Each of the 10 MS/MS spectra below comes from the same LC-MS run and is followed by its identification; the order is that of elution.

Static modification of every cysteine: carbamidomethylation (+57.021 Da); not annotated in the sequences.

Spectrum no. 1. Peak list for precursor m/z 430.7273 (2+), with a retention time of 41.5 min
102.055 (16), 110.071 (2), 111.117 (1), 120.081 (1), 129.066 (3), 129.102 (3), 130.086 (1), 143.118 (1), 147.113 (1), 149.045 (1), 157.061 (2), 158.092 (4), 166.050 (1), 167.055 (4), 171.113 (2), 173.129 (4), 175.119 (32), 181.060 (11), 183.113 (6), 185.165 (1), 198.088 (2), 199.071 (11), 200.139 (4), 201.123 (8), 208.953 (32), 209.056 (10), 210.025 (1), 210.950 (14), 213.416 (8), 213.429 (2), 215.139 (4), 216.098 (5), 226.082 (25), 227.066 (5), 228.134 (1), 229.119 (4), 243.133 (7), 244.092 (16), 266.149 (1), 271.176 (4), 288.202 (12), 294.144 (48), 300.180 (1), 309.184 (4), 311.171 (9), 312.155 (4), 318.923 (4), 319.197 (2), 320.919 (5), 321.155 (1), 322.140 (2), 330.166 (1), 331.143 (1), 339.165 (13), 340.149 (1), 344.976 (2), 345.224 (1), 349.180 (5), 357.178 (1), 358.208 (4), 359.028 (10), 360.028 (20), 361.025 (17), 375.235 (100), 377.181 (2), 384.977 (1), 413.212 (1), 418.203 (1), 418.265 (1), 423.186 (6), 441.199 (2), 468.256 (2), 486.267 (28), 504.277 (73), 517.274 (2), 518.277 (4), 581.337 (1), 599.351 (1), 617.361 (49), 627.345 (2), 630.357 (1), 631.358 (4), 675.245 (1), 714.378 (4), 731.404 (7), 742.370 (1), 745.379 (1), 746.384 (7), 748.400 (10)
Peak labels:
  102.055 a1
  158.092 y1-NH3
  173.129 internal-SL-CO
  175.119 y1
  183.113 internal-SL-H2O
  200.139 internal-NL-CO
  201.123 internal-SL
  215.139 internal-LE-CO
  216.098 a2
  226.082 b2-H2O
  227.066 b2-NH3
  228.134 internal-NL
  243.133 internal-LE
  244.092 b2
  271.176 y2-NH3
  288.202 y2
  300.180 y5-H2O++
  309.184 y5++
  312.155 internal-LES-H2O
  330.166 internal-LES
  339.165 b3-H2O
  340.149 b3-NH3
  357.178 b3
  358.208 y3-NH3
  375.235 y3
  486.267 y4-H2O
  504.277 y4
  599.351 y5-H2O
  617.361 y5
  714.378 y6-NH3
  731.404 y6
Matches:
1. ENLESLR	confident
Molecular formula: C35H61N11O14; Precursor mass error: +0.1 ppm; Matched intensity: 60%; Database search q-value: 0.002; Measured neutral mass: 859.440 Da

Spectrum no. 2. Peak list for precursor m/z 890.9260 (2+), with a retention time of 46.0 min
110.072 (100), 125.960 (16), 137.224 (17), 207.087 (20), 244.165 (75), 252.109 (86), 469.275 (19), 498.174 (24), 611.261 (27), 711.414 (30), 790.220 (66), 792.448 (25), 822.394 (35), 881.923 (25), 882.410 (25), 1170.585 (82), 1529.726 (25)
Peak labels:
  110.072 H immonium
  244.165 y2
  252.109 b2
  469.275 y5
  498.174 b4
  611.261 b5
  711.414 y7
  822.394 y15++
  881.923 precursor-H2O++
  882.410 precursor-NH3++
  1170.585 y11
  1529.726 y14
Matches:
1. HNMDIGTWDNKGPAPK	probable
Molecular formula: C77H117N23O24S; Precursor mass error: +0.7 ppm; Matched intensity: 79%; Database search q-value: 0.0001; Measured neutral mass: 1779.837 Da

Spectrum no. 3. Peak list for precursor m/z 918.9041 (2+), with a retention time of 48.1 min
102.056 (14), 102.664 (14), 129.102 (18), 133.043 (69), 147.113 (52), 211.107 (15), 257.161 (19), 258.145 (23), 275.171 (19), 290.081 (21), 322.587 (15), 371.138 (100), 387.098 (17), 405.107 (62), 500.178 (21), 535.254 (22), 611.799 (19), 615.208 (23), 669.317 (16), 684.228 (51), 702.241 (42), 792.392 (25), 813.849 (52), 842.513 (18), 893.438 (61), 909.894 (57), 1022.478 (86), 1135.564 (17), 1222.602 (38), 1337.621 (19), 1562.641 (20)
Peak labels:
  102.056 E immonium
  129.102 y1-H2O
  133.043 C(cam) immonium
  147.113 y1
  211.107 b2
  257.161 y2-H2O
  258.145 y2-NH3
  275.171 y2
  290.081 internal-CE
  371.138 b3
  387.098 internal-CED-H2O
  405.107 internal-CED
  500.178 b4
  535.254 y4
  611.799 y10++
  615.208 b5
  669.317 y11++
  684.228 b6-H2O
  702.241 b6
  792.392 y6
  813.849 y13++
  893.438 y7
  909.894 precursor-H2O++
  1022.478 y8
  1135.564 y9
  1222.602 y10
  1337.621 y11
  1562.641 b13
Matches:
1. (-17.03)-QVCEDSLETEKMEQK	confident
Molecular formula: C74H121N19O31S2; Precursor mass error: +1.0 ppm; Matched intensity: 95%; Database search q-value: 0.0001; Measured neutral mass: 1835.794 Da

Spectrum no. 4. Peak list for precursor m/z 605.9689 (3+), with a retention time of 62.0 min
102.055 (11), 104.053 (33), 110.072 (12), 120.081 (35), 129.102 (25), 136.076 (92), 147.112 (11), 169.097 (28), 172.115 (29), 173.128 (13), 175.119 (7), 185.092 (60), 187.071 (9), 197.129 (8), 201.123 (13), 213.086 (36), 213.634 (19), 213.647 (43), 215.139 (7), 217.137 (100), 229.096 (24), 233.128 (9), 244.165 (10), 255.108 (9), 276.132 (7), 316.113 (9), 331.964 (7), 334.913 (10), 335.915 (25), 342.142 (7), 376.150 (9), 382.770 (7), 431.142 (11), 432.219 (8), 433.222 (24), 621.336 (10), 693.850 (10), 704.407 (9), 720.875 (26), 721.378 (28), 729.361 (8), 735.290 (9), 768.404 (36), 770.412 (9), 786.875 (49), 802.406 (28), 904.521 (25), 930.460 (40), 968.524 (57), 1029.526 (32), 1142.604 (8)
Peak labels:
  104.053 M immonium
  120.081 F immonium
  129.102 y1-H2O
  136.076 Y immonium
  147.112 y1
  185.092 a2
  213.086 b2
  376.150 b3
  621.336 y5
  704.407 y6-CH4SO
  720.875 y13++
  721.378 y13++ isotope
  735.290 b7
  768.404 y6
  770.412 y14-CH4SO++
  802.406 y14++
  904.521 y8-CH4SO
  968.524 y8
Matches:
1. DPYSGNTISLFQAM(+15.99)KK	probable
Molecular formula: C80H126N20O26S; Precursor mass error: -1.3 ppm; Matched intensity: 47%; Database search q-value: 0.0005; Measured neutral mass: 1814.885 Da

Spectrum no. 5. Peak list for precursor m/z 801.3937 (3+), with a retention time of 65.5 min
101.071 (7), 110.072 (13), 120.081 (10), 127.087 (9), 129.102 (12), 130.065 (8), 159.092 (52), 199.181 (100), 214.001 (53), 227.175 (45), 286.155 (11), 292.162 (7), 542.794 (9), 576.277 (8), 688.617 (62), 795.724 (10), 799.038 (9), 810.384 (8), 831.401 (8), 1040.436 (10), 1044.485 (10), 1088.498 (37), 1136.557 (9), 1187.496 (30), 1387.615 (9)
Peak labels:
  110.072 H immonium
  120.081 F immonium
  129.102 y1-H2O
  199.181 a2
  227.175 b2
  542.794 b10-H2O++
  576.277 y4
  795.724 precursor-NH3+++
  810.384 y6
  1040.436 y8
  1044.485 y17-NH3++
  1088.498 y18++
  1187.496 y9
  1387.615 y11
Matches:
1. IIASYKHTTSIFDDFSHYEK	probable
Molecular formula: C111H160N26O34; Precursor mass error: +0.1 ppm; Matched intensity: 57%; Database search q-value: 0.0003; Measured neutral mass: 2401.159 Da

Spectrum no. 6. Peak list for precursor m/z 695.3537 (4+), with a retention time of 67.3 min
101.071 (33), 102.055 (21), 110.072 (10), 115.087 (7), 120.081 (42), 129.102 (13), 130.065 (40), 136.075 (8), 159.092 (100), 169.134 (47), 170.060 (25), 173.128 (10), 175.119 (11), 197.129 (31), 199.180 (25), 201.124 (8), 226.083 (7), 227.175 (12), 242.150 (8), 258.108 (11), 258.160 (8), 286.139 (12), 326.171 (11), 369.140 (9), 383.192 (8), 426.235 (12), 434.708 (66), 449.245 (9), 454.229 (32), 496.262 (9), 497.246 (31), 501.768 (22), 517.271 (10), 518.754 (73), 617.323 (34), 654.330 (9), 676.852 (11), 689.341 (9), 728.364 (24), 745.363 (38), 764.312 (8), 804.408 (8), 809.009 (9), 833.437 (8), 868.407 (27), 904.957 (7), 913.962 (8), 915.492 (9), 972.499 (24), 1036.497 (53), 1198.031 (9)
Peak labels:
  101.071 Q immonium
  102.055 E immonium
  110.072 H immonium
  175.119 y1
  199.180 a2
  227.175 b2
  258.108 internal-EGA
  286.139 internal-VEG
  326.171 internal-PVE
  383.192 internal-PVEG
  434.708 y7++
  454.229 internal-PVEGA
  496.262 y4
  497.246 y14+++
  518.754 y9++
  745.363 y14++
  804.408 y7-CH4SO
  868.407 y7
  915.492 b9
  972.499 y9-CH4SO
  1036.497 y9
Matches:
1. ILGGQLM(+15.99)SVSSSLPVEGAPAPQM(+15.99)PHSR	probable
Molecular formula: C118H196N34O39S2; Precursor mass error: +0.6 ppm; Matched intensity: 49%; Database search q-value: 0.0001; Measured neutral mass: 2777.386 Da

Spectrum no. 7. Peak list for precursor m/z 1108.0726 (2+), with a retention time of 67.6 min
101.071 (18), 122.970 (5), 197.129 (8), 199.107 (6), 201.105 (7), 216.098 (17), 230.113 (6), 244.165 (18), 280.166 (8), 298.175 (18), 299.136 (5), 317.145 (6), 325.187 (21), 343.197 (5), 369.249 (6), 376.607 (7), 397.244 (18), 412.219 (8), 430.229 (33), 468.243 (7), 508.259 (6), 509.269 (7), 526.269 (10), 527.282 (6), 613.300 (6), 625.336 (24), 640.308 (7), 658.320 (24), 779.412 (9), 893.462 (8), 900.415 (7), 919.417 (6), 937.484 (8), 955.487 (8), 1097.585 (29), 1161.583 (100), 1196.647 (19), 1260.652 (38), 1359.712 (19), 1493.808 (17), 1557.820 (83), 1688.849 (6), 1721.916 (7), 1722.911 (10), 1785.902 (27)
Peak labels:
  101.071 Q immonium
  197.129 b2-H2O
  199.107 internal-PT
  216.098 internal-QS
  230.113 internal-TQ
  244.165 y2
  280.166 internal-PTV-H2O
  298.175 internal-PTV
  299.136 internal-TQS-H2O
  317.145 internal-TQS
  325.187 b3-H2O
  343.197 b3
  397.244 internal-PTVV
  412.219 b4-H2O
  430.229 b4
  509.269 b5-H2O
  526.269 internal-PMPTV
  527.282 b5
  625.336 internal-PMPTVV
  640.308 b6-H2O
  658.320 b6
  779.412 y15++
  893.462 y17++
  937.484 b9-H2O
  955.487 b9
  1097.585 y11-CH4SO
  1161.583 y11
  1196.647 y12-CH4SO
  1260.652 y12
  1359.712 y13
  1557.820 y15
  1688.849 y16
  1721.916 y17-CH4SO
  1722.911 y17-CH4SO isotope
  1785.902 y17
Matches:
1. LTQSPMPTVVPETTVAM(+15.99)ATPK	probable
Molecular formula: C96H163N23O32S2; Precursor mass error: +1.4 ppm; Matched intensity: 90%; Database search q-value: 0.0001; Measured neutral mass: 2214.131 Da

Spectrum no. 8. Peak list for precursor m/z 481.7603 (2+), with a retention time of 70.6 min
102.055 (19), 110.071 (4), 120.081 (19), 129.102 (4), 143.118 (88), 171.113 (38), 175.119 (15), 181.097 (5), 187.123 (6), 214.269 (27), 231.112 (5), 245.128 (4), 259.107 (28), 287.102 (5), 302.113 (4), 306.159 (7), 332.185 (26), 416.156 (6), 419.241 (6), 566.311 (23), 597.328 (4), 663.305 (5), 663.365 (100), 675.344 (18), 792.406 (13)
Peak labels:
  102.055 E immonium
  120.081 F immonium
  143.118 a2
  171.113 b2
  175.119 y1
  245.128 internal-PF
  306.159 y2
  332.185 y5++
  419.241 y3
  566.311 y4
  663.365 y5
  792.406 y6
Matches:
1. GLEPFLMR	confident
Molecular formula: C44H71N11O11S; Precursor mass error: +0.5 ppm; Matched intensity: 75%; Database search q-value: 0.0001; Measured neutral mass: 961.506 Da

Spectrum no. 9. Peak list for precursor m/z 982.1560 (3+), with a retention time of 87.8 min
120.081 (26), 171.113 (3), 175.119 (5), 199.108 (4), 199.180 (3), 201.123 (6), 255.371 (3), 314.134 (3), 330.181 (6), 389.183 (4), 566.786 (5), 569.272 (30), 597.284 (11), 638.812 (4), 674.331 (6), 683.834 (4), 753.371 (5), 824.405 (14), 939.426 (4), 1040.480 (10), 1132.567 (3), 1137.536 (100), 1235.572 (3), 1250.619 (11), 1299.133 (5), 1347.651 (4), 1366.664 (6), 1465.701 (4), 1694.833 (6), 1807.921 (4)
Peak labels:
  120.081 F immonium
  171.113 internal-GL
  175.119 y1
  199.108 internal-PT
  201.123 b2
  314.134 internal-PTD
  330.181 b3-H2O
  569.272 y10++
  597.284 y4
  683.834 b13++
  753.371 y6
  824.405 y7
  939.426 y8
  1040.480 y9
  1137.536 y10
  1235.572 b12-H2O
  1250.619 y11
  1299.133 y25++
  1366.664 b13
  1465.701 y14
  1694.833 b17
  1807.921 b18
Matches:
1. LSFPEDGAEHGLLLSGALPTDAGVYVCR	probable
Molecular formula: C130H202N34O42S; Precursor mass error: +0.9 ppm; Matched intensity: 89%; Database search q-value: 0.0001; Measured neutral mass: 2943.446 Da

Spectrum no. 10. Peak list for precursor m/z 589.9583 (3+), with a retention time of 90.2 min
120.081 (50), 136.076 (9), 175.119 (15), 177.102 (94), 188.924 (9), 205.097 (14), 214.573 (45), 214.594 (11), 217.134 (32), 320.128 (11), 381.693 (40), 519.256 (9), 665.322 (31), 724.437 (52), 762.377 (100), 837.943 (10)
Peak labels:
  120.081 F immonium
  175.119 y1
  320.128 internal-TM(+15.99)A
  381.693 y6++
  665.322 y5
  762.377 b7
Matches:
1. ELTM(+15.99)ASLPFPFDVER	probable
Molecular formula: C80H122N18O25S; Precursor mass error: -1.0 ppm; Matched intensity: 46%; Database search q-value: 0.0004; Measured neutral mass: 1766.853 Da

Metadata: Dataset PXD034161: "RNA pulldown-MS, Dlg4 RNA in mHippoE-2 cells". Taxonomy: Mus musculus. The study seeks RNA-binding proteins that prefer m6A-modified RNA, using a biotinylated RNA bait from a known m6A site in the Dlg4 (PSD-95) mRNA 3'-UTR. Lysates of a mouse hippocampal cell line were pulled down with m6A-RNA, unmodified A-RNA or no RNA, and the eluates were compared by proteomics. Biotinylated synthetic RNA baits (A or m6A) on streptavidin-agarose incubated with mHippoE-2 cell lysate, washed at least five times, eluted with free biotin; LC-MS/MS on Q Exactive HF. Recorded for this sample: strain: mHippoE-2; material: hippocampal cell line lysate; extract: RNA pulldown, streptavidin-agarose, biotin elution. enzyme=trypsin. Instrument: Q Exactive HF.